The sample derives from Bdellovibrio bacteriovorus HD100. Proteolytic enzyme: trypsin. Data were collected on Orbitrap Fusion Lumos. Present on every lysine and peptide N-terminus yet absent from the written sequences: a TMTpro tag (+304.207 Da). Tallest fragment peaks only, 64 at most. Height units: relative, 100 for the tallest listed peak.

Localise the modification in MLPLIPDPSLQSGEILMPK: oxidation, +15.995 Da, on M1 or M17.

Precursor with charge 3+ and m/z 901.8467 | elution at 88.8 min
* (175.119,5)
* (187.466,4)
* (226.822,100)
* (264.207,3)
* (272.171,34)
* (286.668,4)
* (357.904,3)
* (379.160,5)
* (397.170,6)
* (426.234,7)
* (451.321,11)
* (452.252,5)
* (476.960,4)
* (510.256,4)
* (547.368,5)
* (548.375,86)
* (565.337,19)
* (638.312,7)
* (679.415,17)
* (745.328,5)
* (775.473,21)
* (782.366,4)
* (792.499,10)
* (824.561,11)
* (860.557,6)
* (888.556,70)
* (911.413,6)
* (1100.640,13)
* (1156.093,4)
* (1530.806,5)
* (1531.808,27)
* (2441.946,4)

The modification is on M1: M[+15.9949]LPLIPDPSLQSGEILMPK. b2 at 565.337, b4 at 775.473 and b5 at 888.556 can be matched with the modification on M1, but not with it on M17.

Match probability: 99%
Interpreted peaks: 397.170 (int. PDPS) | 426.234 (int. PSLQ) | 451.321 (y1) | 452.252 (b1) | 510.256 (int. PDPSL) | 548.375 (y2) | 565.337 (b2) | 679.415 (y3) | 775.473 (b4) | 792.499 (y4) | 824.561 (b5-CH4SO) | 860.557 (a5) | 888.556 (b5) | 1100.640 (b7)